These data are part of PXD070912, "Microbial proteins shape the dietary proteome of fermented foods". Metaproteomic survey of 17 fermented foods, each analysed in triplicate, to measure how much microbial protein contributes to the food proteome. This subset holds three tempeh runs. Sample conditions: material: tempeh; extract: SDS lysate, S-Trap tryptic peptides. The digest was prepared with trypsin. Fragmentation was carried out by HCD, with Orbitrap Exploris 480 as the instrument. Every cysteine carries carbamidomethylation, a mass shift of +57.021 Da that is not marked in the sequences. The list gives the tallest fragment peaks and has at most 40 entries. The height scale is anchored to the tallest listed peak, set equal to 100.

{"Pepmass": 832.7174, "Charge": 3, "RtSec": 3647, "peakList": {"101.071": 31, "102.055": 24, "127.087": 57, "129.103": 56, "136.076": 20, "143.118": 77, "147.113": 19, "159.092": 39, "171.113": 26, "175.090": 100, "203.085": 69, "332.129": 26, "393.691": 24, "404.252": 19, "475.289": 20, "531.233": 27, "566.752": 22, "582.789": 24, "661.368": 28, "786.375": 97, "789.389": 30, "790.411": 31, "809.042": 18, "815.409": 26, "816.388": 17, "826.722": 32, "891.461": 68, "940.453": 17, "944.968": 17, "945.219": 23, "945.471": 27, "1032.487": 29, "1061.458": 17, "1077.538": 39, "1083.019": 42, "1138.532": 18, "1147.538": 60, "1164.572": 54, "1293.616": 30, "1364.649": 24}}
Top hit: AMETGKEGQEAAESWTEWAKEK
P(correct): 99%
Next best: none
Mods: none | Elemental formula: C107H162N28O39S | Theoretical neutral mass: 2495.1275 Da
Fragment annotation: 147.11 [y1], 404.25 [y3], 475.29 [y4], 661.37 [y5], 790.41 [y6], 891.46 [y7], 1077.54 [y8], 1164.57 [y9], 582.79 [y9(2+)], 1293.62 [y10], 1364.65 [y11], 1032.49 [y18(2+)], 1083.02 [y19(2+)], 1147.54 [y20(2+)], 809.04 [y21(3+)], 203.09 [b2], 332.13 [b3], 1061.46 [b10], 531.23 [b10(2+)], 566.75 [b11(2+)], 129.10 [y1-18], 1138.53 [y20-18(2+)], 175.09 [a2], 826.72 [precursor-18(3+)], 101.07 [Q immonium], 102.06 [E immonium], 159.09 [W immonium]